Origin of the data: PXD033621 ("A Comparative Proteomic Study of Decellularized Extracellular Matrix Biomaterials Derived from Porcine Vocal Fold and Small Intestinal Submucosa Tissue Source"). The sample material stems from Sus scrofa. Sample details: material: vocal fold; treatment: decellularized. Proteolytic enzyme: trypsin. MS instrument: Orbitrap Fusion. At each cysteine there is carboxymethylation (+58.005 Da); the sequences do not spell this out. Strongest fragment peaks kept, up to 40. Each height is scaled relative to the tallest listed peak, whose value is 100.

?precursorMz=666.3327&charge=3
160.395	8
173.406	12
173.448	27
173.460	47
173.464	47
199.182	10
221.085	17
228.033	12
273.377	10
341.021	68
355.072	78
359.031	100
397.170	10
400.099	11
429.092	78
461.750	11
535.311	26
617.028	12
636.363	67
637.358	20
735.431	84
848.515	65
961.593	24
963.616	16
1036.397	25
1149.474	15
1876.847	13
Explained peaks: y5 = 535.311, y6 +T = 636.363, y7 +V = 735.431, y8 +I = 848.515, y9 +I = 961.593, b9 = 1036.397, b10 +I = 1149.474
Proposed sequence: EMSCIAEDVIIVTSSLTK 90%
Mods: only the fixed ones
Calculated monoisotopic mass: 1995.9744 Da
Bonds covered: 5 of 17
Precursor neutral mass: 1995.976 Da